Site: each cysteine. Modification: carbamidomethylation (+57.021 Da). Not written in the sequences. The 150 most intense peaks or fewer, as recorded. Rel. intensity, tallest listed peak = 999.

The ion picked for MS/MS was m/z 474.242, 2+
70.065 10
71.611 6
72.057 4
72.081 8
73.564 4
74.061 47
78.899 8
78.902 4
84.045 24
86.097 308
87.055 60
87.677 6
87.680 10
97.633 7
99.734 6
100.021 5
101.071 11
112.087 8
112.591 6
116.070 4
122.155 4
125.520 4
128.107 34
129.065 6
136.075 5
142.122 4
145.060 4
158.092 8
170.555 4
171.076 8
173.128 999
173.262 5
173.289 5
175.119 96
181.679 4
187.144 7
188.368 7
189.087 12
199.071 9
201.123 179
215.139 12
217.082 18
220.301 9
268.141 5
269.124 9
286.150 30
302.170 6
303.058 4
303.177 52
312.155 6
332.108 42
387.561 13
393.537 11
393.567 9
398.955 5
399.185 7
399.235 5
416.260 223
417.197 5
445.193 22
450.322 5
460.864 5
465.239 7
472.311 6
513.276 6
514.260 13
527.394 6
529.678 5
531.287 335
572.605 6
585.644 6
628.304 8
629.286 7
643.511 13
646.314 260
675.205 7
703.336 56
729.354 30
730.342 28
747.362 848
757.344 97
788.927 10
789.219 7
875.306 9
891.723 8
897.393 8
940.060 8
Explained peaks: {"175.119": "y1", "303.177": "y2", "416.260": "y3", "531.287": "y4", "646.314": "y5", "747.362": "y6", "201.123": "b2", "302.170": "b3", "417.197": "b4", "158.092": "y1-NH3", "286.150": "y2-NH3", "399.235": "y3-NH3", "513.276": "y4-H2O", "514.260": "y4-NH3", "628.304": "y5-H2O", "629.286": "y5-NH3", "729.354": "y6-H2O", "730.342": "y6-NH3", "399.185": "b4-H2O", "173.128": "a2", "465.239": "precursor-H2O^2", "187.144": "int LT-CO", "189.087": "int TD-CO", "199.071": "int TD-H2O", "215.139": "int LT", "217.082": "int TD", "332.108": "int TDD", "445.193": "int LTDD", "74.061": "immonium T", "84.045": "immonium Q-NH3", "86.097": "immonium L/I", "101.071": "immonium Q", "112.087": "immonium R-NH3"}
First choice: SLTDDLQR (99%)
Matched intensity: 86%
Order taken from the database: S1-L2

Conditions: organism=Schistosoma mansoni. The sample: material: esophageal fragment of adult worm; time: adult, 45 days after mouse infection. Digestion enzyme: trypsin. Instrument: Q Exactive HF.